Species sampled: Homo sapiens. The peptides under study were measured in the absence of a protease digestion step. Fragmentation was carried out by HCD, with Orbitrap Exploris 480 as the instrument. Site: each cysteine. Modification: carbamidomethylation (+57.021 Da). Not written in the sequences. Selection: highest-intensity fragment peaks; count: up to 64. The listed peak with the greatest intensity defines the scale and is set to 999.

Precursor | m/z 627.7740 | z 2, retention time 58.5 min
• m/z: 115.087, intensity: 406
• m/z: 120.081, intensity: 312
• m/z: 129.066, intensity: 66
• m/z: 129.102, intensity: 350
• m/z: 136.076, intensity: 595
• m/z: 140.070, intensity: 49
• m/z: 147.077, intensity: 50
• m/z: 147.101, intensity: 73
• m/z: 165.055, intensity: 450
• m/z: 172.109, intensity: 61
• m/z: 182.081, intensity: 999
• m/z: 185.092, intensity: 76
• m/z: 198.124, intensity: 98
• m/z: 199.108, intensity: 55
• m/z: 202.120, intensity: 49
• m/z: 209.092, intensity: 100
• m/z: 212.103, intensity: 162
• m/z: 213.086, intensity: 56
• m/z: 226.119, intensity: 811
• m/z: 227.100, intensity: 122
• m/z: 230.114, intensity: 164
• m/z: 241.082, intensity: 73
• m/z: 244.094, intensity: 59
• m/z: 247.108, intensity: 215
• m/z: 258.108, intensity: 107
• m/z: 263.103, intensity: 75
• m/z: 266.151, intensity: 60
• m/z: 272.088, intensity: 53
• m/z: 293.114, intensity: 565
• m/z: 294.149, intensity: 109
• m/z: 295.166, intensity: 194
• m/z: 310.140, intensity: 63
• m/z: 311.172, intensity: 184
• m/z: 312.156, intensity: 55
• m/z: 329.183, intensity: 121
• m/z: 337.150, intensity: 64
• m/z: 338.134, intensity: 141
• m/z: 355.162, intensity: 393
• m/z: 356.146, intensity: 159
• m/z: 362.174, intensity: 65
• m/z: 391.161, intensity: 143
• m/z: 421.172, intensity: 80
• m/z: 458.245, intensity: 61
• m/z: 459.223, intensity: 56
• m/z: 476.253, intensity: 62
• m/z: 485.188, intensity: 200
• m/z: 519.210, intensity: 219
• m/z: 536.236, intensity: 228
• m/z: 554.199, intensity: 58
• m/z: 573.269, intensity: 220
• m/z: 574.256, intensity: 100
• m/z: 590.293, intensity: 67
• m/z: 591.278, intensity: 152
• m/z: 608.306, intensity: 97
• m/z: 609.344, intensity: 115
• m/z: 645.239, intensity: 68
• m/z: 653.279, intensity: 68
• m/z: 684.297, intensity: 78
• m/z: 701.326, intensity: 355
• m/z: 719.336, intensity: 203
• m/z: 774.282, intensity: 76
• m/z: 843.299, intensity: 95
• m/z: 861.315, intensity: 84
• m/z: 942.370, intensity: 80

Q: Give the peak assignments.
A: [(182.081, "y(1) +Y"), (295.166, "y(2) +L"), (645.239, "b(6)"), (774.282, "b(7) +E"), (861.315, "b(8) +S"), (272.088, "b(3)-18"), (843.299, "b(8)-18"), (942.370, "b(9)-18"), (147.077, "a(2)"), (338.134, "internal PEE-18"), (356.146, "internal PEE"), (485.188, "internal PEEE"), (136.076, "imm Y")]

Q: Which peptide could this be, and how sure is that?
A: SSDPEEESVLY
Estimated confidence: very strong, 99%
Further peaks fit a co-eluting peptide: QTVFDQPQEY (2+, m/z 627.79): b(2) 230.114, b(3) 329.183, b(4) 476.253, y(4) 536.236, b(5) 591.278, b(6) 719.336